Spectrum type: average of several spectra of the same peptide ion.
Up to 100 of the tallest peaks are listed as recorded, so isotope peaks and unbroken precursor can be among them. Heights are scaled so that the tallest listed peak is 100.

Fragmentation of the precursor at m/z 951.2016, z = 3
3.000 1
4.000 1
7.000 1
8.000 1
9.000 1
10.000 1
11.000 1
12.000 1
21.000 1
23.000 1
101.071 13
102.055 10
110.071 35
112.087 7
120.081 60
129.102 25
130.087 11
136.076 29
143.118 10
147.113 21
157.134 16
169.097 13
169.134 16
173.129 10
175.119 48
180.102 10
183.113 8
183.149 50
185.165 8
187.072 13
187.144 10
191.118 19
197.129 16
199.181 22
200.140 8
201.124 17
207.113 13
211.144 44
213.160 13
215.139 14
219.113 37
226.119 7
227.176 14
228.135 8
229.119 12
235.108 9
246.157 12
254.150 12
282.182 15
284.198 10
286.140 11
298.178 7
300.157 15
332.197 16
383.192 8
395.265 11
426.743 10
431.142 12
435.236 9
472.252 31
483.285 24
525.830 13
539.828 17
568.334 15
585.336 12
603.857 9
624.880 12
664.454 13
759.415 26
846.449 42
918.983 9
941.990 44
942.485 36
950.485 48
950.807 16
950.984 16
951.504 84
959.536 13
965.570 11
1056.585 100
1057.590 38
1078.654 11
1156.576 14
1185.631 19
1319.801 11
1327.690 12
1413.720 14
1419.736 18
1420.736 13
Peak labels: y3 435.236; y7 759.415; y8 846.449; y9 959.536; y10 1056.585; y11 1185.631; y13 1419.736; b2 211.144; b4 395.265; b6 664.454; b9 965.570; b9++ 483.285; b10 1078.654; b10++ 539.828; b12++ 624.880; b13 1319.801; a2 183.149; int(GPA) 226.119; int(PLA) 282.182; int(LIG) 284.198; int(PLS) 298.178; imm E 102.055; imm R-NH3 112.087; imm F 120.081; imm Y 136.076; y10 isotope 1057.590; y13 isotope 1420.736
Putative peptide: LPLALRPGM(+15.99)LIGALSFEPLSGPAVRPY 99%
Mods: oxidation on M9; Molecular formula: C133H215N33O34S; Calculated monoisotopic mass: 2850.5830 Da; Residues whose order the peaks leave open: L1-P2, L3-A4, L5-R6, P7-M9, I11-G12, S15-F16, G21-V24, R25-Y27

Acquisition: Sample origin: Escherichia coli. Precursors were fragmented using HCD.